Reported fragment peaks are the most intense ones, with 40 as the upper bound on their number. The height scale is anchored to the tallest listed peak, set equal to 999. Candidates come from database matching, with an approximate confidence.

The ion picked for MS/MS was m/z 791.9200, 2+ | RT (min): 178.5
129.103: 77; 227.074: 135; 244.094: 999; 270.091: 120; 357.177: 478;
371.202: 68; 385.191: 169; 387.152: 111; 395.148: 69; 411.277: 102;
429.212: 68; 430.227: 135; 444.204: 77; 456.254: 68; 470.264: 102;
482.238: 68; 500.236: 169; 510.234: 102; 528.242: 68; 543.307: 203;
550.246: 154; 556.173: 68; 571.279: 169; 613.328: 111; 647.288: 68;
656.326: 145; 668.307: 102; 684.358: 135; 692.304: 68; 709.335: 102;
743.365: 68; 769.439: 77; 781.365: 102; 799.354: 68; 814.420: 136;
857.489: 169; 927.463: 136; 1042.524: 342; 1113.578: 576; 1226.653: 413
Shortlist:
  DQLIADIAEAIDAPK, almost certain
PTMs: none; Chemical formula: C69H115N17O25; Calculated mass: 1581.8250 Da; Precursor mass error: +0.3 ppm; Share of listed intensity explained: 55%; Bonds covered: 8 of 14; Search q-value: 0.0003; Residues whose order the peaks leave open: D1-Q2, A8-A10, D12-K15
Assignments:
129.103: 77 <y1-18>; 227.074: 135 <?>; 244.094: 999 <b2>; 270.091: 120 <?>; 357.177: 478 <b3>;
371.202: 68 <?>; 385.191: 169 <?>; 387.152: 111 <?>; 395.148: 69 <?>; 411.277: 102 <?>;
429.212: 68 <?>; 430.227: 135 <y4>; 444.204: 77 <?>; 456.254: 68 <?>; 470.264: 102 <b4>;
482.238: 68 <?>; 500.236: 169 <?>; 510.234: 102 <?>; 528.242: 68 <?>; 543.307: 203 <y5>;
550.246: 154 <?>; 556.173: 68 <?>; 571.279: 169 <?>; 613.328: 111 <?>; 647.288: 68 <?>;
656.326: 145 <b6>; 668.307: 102 <?>; 684.358: 135 <?>; 692.304: 68 <?>; 709.335: 102 <?>;
743.365: 68 <?>; 769.439: 77 <?>; 781.365: 102 <?>; 799.354: 68 <?>; 814.420: 136 <y8>;
857.489: 169 <?>; 927.463: 136 <?>; 1042.524: 342 <y10>; 1113.578: 576 <y11>; 1226.653: 413 <y12>

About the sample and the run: Sample conditions: organism: marine sediment microbial community; material: marine sediment proteome. Cleavage enzyme: trypsin. Spectra from TripleTOF 5600.